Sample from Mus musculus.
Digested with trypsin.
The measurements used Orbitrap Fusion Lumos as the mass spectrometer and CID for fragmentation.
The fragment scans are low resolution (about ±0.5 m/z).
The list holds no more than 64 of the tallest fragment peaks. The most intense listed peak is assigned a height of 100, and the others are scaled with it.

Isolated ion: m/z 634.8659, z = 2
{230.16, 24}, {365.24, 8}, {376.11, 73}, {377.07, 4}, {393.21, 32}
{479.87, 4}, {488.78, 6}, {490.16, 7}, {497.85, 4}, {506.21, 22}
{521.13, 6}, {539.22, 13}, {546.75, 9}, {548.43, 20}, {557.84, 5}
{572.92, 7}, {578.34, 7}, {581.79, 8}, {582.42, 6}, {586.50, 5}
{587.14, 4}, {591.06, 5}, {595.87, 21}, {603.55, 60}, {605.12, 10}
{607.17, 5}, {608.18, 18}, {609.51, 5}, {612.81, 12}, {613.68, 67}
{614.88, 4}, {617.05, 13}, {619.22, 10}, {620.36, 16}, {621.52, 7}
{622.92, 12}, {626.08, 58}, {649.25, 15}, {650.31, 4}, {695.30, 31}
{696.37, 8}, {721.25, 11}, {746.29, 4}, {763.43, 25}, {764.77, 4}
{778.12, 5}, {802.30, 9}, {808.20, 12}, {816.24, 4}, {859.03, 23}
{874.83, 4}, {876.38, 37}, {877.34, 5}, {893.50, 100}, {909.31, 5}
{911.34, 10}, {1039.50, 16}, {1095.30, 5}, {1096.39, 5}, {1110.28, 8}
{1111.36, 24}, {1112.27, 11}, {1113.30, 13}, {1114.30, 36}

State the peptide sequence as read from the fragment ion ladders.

For precursor m/z 634.8659 and charge 2+: neutral mass 1267.717 Da.

y-ion series, C-terminus onward, starting at 19.018 (water plus a proton):
y1 376.11: +357.09 = K(+229.16)
y3 548.43: +172.32 = perhaps A + T, or D + G (order unknown)
y4 649.25: +100.82 = T
y5 763.43: +114.18 = N
y6 876.38: +112.95 = L/I
From the last y ion to the whole peptide (MH+): 392.34 = Y with the terminal +229.16

The b-ion series, read from the N-terminus, with a start of 1.007 (one proton):
b1 393.21: +392.20 = Y with the terminal +229.16
b2 506.21: +113.00 = L/I
b3 620.36: +114.15 = N
b4 721.25: +100.89 = T
b6 893.50: +172.25 = perhaps A + T, or D + G (order unknown)
Gap between the last b ion and the whole peptide (MH+, less water): 357.21 = K(+229.16)

Partial sequence: [TMT6plex]-YLNT<172.25>K[TMT6plex]. Leu and Ile weigh the same, so both are written L.

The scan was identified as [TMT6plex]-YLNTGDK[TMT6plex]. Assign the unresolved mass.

GD accounts for the 172.25 gap (calc. 172.048).
Whole peptide: calculated 1267.718 Da, measured 1267.717.

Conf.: near certain
Ions assigned:
mz,ion
365.24,a1
376.11,y1
377.07,y1 isotope
393.21,b1
506.21,b2
548.43,y3
620.36,b3
621.52,b3 isotope
626.08,precursor-H2O++
649.25,y4
650.31,y4 isotope
721.25,b4
746.29,y5-NH3
763.43,y5
876.38,y6
877.34,y6 isotope
893.50,b6